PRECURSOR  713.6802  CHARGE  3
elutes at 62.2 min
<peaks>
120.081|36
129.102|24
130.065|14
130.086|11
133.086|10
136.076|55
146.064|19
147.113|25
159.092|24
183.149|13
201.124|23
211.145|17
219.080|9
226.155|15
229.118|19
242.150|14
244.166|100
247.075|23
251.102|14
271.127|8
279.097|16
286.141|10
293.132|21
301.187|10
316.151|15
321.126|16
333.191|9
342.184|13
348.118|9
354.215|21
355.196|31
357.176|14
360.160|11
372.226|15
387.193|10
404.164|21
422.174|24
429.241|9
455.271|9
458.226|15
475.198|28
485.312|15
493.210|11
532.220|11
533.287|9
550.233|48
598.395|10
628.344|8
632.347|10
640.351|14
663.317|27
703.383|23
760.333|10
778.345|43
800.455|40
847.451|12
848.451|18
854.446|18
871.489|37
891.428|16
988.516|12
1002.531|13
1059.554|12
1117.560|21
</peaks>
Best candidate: [Delta:H(2)C(2)]-M[Oxidation]FTAGIDLMDMASDILQPK (prob. 85%)
Modifications: an acetaldehyde adduct on the N-terminus and oxidation on M1; Precursor mass error: +4.2 ppm; Explained intensity: 68%; Backbone bonds with an ion: 16 of 18; Protein match: Delta(3,5)-Delta(2,4)-dienoyl-CoA isomerase, mitochondrial (ECH1, Q13011); Residues: 113-131; Precursor neutral mass: 2138.019 Da; Order not fixed by the main ion series: M1-F2, S13-D14
Interpreted peaks: 120.08 Imm-F | 129.10 y1-H2O | 130.09 y1-NH3 | 146.06 a1 | 147.11 y1 | 201.12 internal ID-CO | 219.08 internal MD-CO | 226.16 y2-H2O | 229.12 internal ID | 242.15 internal LQ | 244.17 y2 | 247.08 internal MD | 286.14 internal GID | 293.13 a2 | 316.15 internal SDI | 321.13 b2 | 354.22 y3-H2O | 355.20 y3-NH3 | 357.18 internal AGID | 360.16 internal DLM | 372.23 y3 | 404.16 b3-H2O | 422.17 b3 | 475.20 b4-H2O | 485.31 y4 | 493.21 b4 | 532.22 b5-H2O | 550.23 b5 | 598.40 y5 | 663.32 b6 | 760.33 b7-H2O | 778.35 b7 | 800.46 y7 | 871.49 y8 | 891.43 b8 | 1002.53 y9 | 1117.56 y10

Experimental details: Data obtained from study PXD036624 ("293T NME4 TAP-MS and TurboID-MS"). Biological source: Homo sapiens. Sample details: strain: HEK293T; material: cells; treatment: bait: NME4. Enzyme used for proteolysis: trypsin. Instrument: Q Exactive HF, HCD.